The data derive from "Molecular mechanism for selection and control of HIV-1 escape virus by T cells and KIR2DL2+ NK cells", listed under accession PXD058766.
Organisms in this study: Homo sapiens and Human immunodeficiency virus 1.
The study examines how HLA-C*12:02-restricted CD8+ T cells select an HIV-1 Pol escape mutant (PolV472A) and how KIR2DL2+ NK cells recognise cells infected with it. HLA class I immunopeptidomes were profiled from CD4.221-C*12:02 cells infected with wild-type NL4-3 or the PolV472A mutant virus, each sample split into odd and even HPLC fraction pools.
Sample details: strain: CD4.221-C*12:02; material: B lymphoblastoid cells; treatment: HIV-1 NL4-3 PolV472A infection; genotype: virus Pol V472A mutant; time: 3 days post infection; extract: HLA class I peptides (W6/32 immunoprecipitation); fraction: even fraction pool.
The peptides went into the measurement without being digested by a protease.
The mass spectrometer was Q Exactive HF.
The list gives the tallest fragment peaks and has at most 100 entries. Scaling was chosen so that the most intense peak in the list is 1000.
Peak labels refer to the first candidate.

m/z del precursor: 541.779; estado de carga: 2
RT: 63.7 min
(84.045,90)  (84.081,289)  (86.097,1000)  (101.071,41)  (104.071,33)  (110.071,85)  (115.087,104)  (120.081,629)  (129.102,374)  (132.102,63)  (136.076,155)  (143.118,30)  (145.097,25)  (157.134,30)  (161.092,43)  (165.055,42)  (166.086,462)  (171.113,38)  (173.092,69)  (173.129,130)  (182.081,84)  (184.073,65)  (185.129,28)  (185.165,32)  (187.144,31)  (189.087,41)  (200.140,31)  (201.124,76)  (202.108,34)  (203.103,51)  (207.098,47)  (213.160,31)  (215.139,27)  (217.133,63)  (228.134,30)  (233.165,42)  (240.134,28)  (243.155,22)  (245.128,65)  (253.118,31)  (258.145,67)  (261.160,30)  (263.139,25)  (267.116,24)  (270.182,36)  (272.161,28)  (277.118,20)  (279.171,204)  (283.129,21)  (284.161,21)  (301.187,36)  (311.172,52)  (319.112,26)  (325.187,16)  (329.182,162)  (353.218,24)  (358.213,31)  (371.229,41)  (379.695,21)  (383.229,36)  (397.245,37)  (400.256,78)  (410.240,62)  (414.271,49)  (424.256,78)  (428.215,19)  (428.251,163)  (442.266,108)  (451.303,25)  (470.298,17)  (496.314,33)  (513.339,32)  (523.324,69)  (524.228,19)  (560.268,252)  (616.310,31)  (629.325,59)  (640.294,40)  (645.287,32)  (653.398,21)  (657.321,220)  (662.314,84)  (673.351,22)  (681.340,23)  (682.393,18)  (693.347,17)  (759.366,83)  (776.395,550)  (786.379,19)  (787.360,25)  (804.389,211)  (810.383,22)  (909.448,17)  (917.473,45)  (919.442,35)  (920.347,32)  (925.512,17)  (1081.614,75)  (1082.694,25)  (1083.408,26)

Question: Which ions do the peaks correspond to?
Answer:
m/z 84.045: imm E-18
m/z 84.081: imm K-17
m/z 86.097: imm L/I
m/z 120.081: imm F
m/z 161.092: a2
m/z 166.086: y1
m/z 189.087: b2
m/z 261.160: y2-18
m/z 279.171: y2
m/z 358.213: int PFL
m/z 428.215: b4-18
m/z 560.268: b5
m/z 629.325: a6
m/z 640.294: b6-17
m/z 657.321: b6
m/z 776.395: a7
m/z 786.379: b7-18
m/z 787.360: b7-17
m/z 804.389: b7
m/z 917.473: b8

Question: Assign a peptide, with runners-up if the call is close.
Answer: TSKENPFLF, 99%

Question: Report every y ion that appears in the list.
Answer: y1 and y2.

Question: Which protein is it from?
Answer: Cytokine receptor common subunit gamma (IL2RG, P31785, Homo sapiens), residues 250 to 258.

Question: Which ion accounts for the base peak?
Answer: The peak at m/z 86.097 comes from imm L/I, that is, the immonium ion of leucine or isoleucine.